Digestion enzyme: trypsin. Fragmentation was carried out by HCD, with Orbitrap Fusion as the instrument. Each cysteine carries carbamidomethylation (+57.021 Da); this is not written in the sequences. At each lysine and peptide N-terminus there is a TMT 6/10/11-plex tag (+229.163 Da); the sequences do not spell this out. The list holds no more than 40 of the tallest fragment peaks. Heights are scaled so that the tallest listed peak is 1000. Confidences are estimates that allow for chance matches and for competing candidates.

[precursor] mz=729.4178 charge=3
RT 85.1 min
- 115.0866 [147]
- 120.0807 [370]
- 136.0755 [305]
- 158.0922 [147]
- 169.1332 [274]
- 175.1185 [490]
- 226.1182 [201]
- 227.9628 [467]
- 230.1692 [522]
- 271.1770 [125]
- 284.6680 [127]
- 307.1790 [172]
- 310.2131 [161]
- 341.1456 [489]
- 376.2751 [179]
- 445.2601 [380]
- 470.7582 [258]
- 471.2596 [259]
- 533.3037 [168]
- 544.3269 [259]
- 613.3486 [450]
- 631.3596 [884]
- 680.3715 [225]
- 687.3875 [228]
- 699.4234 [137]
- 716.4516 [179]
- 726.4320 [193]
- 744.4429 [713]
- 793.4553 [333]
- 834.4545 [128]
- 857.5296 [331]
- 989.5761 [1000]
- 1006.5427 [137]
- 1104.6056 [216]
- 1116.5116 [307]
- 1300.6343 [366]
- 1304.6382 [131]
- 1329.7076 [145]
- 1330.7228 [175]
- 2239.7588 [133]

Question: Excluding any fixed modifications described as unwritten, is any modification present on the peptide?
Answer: The answer is no.

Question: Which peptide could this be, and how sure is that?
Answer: SQVSIIPQDPVLFSGTLR
Chance of being right: 99%

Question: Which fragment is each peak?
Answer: y1 +R = 175.1185, y5 = 533.3037, y6 +F = 680.3715, y7 +L = 793.4553, y9 +PV = 989.5761, y10 +D = 1104.6056, y12 +PQ = 1329.7076, b2 +SQ = 445.2601, b3 +V = 544.3269, b4 +S = 631.3596, b5 +I = 744.4429, b6 +I = 857.5296, y1-NH3 = 158.0922, y2-NH3 = 271.1770, b4-H2O = 613.3486, b5-H2O = 726.4320, a5 = 716.4516, internal PQ = 226.1182, internal PVL = 310.2131, internal PQD = 341.1456, immonium F = 120.0807, cleaved tag = 230.1692